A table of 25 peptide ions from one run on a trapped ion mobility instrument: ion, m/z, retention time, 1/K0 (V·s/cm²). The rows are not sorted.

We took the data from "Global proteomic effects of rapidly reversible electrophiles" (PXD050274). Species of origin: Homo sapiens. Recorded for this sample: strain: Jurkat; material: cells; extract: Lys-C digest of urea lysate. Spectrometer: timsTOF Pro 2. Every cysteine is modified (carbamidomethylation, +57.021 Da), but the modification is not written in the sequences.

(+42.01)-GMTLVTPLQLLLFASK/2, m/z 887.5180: 56.7 min, 1/K0 1.166
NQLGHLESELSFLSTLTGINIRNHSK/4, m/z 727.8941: 45.6 min, 1/K0 0.948
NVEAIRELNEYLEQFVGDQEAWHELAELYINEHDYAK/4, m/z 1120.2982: 55.6 min, 1/K0 1.233
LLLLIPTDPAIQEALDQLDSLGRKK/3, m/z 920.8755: 53.5 min, 1/K0 1.095
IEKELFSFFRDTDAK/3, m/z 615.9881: 36.0 min, 1/K0 0.890
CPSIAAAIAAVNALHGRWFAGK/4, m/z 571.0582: 45.7 min, 1/K0 0.852
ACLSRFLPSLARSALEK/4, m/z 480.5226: 36.3 min, 1/K0 0.818
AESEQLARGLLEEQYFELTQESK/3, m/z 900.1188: 40.8 min, 1/K0 1.093
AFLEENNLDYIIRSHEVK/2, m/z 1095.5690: 36.6 min, 1/K0 1.241
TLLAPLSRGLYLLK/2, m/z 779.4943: 42.3 min, 1/K0 1.137
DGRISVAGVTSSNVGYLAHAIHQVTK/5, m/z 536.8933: 37.3 min, 1/K0 0.824
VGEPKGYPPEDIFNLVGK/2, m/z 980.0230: 39.5 min, 1/K0 1.169
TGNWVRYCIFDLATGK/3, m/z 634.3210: 40.6 min, 1/K0 0.835
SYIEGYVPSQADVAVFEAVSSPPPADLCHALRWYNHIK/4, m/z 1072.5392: 46.0 min, 1/K0 1.099
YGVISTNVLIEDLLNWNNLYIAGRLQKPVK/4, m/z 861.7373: 54.7 min, 1/K0 1.007
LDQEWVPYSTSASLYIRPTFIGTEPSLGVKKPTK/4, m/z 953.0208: 39.8 min, 1/K0 1.148
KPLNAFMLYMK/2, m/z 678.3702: 35.9 min, 1/K0 1.019
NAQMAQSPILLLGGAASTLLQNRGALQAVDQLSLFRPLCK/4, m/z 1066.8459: 56.5 min, 1/K0 1.218
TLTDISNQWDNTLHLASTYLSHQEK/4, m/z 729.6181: 45.3 min, 1/K0 0.954
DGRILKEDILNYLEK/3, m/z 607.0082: 38.1 min, 1/K0 0.869
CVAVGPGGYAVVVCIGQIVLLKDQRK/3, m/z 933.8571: 45.9 min, 1/K0 1.156
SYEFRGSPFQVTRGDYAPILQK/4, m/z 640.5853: 34.9 min, 1/K0 0.948
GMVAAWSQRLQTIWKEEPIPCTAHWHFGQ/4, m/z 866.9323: 44.1 min, 1/K0 1.076
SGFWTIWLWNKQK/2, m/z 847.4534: 44.9 min, 1/K0 1.129
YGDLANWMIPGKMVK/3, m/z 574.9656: 38.4 min, 1/K0 0.869